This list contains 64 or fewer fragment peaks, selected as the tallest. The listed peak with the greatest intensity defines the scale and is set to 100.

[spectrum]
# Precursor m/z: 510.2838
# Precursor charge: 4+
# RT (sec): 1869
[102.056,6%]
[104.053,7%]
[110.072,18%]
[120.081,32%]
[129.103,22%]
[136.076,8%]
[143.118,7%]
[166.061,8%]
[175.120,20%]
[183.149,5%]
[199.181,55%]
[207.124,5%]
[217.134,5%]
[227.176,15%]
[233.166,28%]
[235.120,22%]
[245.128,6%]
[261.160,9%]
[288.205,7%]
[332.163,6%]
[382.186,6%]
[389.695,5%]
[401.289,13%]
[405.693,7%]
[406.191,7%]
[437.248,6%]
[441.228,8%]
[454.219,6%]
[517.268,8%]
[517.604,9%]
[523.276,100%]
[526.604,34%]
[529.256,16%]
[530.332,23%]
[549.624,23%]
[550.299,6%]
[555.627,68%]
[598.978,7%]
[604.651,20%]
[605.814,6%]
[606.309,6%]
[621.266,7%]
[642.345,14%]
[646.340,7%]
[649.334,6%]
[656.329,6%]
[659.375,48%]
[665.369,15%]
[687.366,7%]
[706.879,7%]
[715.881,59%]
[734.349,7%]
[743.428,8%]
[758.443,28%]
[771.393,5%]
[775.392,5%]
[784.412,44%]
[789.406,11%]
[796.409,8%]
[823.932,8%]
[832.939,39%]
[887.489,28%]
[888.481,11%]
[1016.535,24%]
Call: ILFPHGGATKEEVEELLR - 99%
Molecular formula: C92H148N24O28; Calculated mass: 2037.0895 Da; Mass error: +8.1 ppm; Cleavages seen: 14 of 17; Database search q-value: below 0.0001; Precursor neutral mass: 2037.106 Da; Order not shown by the fragments: G7-K10
Fragment assignments:
175.120 → y1
288.205 → y2
401.289 → y3
530.332 → y4
659.375 → y5
758.443 → y6
887.489 → y7
1016.535 → y8
687.366 → y12++
715.881 → y13++
784.412 → y14++
523.276 → y14+++
832.939 → y15++
555.627 → y15+++
604.651 → y16+++
642.345 → y17+++
227.176 → b2
706.879 → y13-H2O++
823.932 → y15-H2O++
199.181 → a2
207.124 → int. PH-CO
217.134 → int. FP-CO
233.166 → int. LF-CO
235.120 → int. PH
245.128 → int. FP
261.160 → int. LF
382.186 → int. FPH
102.056 → imm(E)
110.072 → imm(H)
120.081 → imm(F)

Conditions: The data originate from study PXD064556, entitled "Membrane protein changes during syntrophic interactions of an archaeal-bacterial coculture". Species in the dataset: Nitratidesulfovibrio vulgaris str. Hildenborough and Methanococcus maripaludis S2. The peptides come from proteins digested with trypsin. Recorded with HCD fragmentation (instrument: Orbitrap Exploris 480).